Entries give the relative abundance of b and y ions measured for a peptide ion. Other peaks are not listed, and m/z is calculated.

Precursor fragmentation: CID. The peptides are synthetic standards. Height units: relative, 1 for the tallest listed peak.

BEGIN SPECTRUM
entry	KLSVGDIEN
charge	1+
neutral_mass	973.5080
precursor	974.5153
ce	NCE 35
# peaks
329.218   0.01 [b3]
375.187   0.01 [y3]
428.287   0.08 [b4]
485.308   0.06 [b5]
490.214   0.01 [y4]
547.236   0.07 [y5]
600.335   0.65 [b6]
646.304   0.12 [y6]
713.419   0.59 [b7]
733.336   0.25 [y7]
842.462   1.00 [b8]
846.420   0.14 [y8]
END SPECTRUM

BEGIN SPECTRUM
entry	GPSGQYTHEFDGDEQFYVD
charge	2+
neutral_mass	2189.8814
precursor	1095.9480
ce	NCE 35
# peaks
396.177   0.02 [y3]
427.194   0.02 [b5]
479.207   0.01 [b9^2]
543.245   0.04 [y4]
590.257   0.03 [b6]
610.254   0.01 [b11^2]
671.304   0.04 [y5]
691.305   0.03 [b7]
696.279   0.03 [b13^2]
760.800   0.04 [b14^2]
800.346   0.04 [y6]
801.323   0.02 [y13^2]
824.829   0.16 [b15^2]
828.363   0.12 [b8]
882.855   0.03 [y14^2]
898.363   0.47 [b16^2]
915.373   0.05 [y7]
946.884   0.06 [y15^2]
957.406   0.30 [b9]
972.395   0.19 [y8]
975.395   0.03 [y16^2]
979.895   0.73 [b17^2]
1029.429   1.00 [b18^2]
1067.437   0.02 [y18^2]
1087.422   0.01 [y9]
1104.474   0.16 [b10]
1219.501   0.43 [b11]
1234.490   0.04 [y10]
1276.523   0.05 [b12]
1363.532   0.04 [y11]
1391.550   0.31 [b13]
1500.591   0.06 [y12]
1520.592   0.18 [b14]
1601.639   0.05 [y13]
1648.651   0.27 [b15]
1764.702   0.03 [y14]
1795.719   0.18 [b16]
1892.761   0.01 [y15]
1949.782   0.01 [y16]
1958.783   0.01 [b17]
END SPECTRUM

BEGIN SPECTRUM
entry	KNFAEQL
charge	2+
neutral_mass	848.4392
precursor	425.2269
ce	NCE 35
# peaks
132.102   0.16 [y1]
231.129   0.01 [b4^2]
243.145   0.24 [b2]
260.160   0.25 [y2]
295.650   0.03 [b5^2]
359.680   0.33 [b6^2]
389.203   0.12 [y3]
390.214   0.15 [b3]
460.240   0.07 [y4]
461.251   0.30 [b4]
590.293   0.69 [b5]
607.309   0.09 [y5]
718.352   1.00 [b6]
721.352   0.01 [y6]
END SPECTRUM

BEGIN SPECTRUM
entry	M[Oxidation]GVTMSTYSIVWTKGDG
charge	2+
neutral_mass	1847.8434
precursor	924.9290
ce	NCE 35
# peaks
304.133   0.02 [b3]
376.183   0.14 [y4]
405.180   0.06 [b4]
438.235   0.02 [y8^2]
477.230   0.29 [y5]
536.221   0.06 [b5]
563.282   0.02 [y10^2]
623.253   0.24 [b6]
657.322   0.03 [y12^2]
663.310   0.84 [y6]
724.300   0.29 [b7]
762.378   0.58 [y7]
801.389   0.10 [b14^2]
822.901   0.14 [y15^2]
829.899   0.19 [b15^2]
851.411   0.36 [y16^2]
875.462   0.26 [y8]
887.364   1.00 [b8]
887.413   1.00 [b16^2]
962.494   0.29 [y9]
974.396   0.04 [b9]
1087.480   0.14 [b10]
1125.557   0.15 [y10]
1186.548   0.30 [b11]
1226.605   0.11 [y11]
1313.637   0.19 [y12]
1372.628   0.15 [b12]
1444.678   0.02 [y13]
1473.675   0.10 [b13]
1545.725   0.26 [y14]
1644.794   0.01 [y15]
1658.792   0.01 [b15]
1701.815   0.01 [y16]
END SPECTRUM